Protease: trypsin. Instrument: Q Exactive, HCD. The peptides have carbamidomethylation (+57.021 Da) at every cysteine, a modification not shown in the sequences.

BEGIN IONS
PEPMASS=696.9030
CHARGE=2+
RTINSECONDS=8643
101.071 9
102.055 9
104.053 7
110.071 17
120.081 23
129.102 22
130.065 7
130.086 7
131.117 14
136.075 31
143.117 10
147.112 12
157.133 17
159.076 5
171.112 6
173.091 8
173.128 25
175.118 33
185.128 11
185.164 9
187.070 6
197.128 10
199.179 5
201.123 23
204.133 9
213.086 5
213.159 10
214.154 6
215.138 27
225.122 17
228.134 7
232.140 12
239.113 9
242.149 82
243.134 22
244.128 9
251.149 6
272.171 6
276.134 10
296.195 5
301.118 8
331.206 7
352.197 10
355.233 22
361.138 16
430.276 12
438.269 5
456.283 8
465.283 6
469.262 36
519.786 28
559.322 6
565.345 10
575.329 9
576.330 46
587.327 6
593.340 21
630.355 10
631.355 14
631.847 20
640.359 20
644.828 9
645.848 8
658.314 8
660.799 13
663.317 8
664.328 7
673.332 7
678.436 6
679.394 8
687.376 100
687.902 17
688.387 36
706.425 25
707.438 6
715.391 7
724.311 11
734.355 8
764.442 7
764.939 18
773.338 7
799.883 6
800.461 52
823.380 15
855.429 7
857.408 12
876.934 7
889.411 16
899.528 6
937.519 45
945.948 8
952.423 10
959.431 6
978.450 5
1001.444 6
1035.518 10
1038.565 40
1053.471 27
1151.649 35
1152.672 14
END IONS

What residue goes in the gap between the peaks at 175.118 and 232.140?
They sit 57.022 apart, and that matches glycine (G) (residue mass 57.021).

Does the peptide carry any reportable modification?
The answer is no.

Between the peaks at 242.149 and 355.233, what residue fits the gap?
The step is 113.084; leucine or isoleucine (L/I) has residue mass 113.084 and matches it.

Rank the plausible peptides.
IQLTHLGADVIGR (confident, 99%)

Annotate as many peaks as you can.
175.118 is y1, 232.140 is y2, 559.322 is y5, 630.355 is y6, 687.376 is y7, 800.461 is y8, 937.519 is y9, 469.262 is y9^2, 1038.565 is y10, 519.786 is y10^2, 1151.649 is y11, 576.330 is y11^2, 640.359 is y12^2, 242.149 is b2, 355.233 is b3, 456.283 is b4, 593.340 is b5, 706.425 is b6, 631.355 is y12-18^2, 631.847 is y12-17^2, 225.122 is b2-17, 438.269 is b4-18, 575.329 is b5-18, 214.154 is a2, 565.345 is a5, 688.387 is precursor-17^2, 143.117 is int(LG-28), 159.076 is int(AD-28), 171.112 is int(LG), 185.164 is int(VI-28), 187.070 is int(AD), 197.128 is int(LT-18), 213.159 is int(VI), 215.138 is int(LT), 239.113 is int(TH), 251.149 is int(HL), 352.197 is int(LTH), 465.283 is int(LTHL), 101.071 is Q immonium, 110.071 is H immonium

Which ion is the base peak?
At m/z 687.376 the ion is y7, which denotes the last 7 residues (GADVIGR), charge 1+.

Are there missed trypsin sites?
No.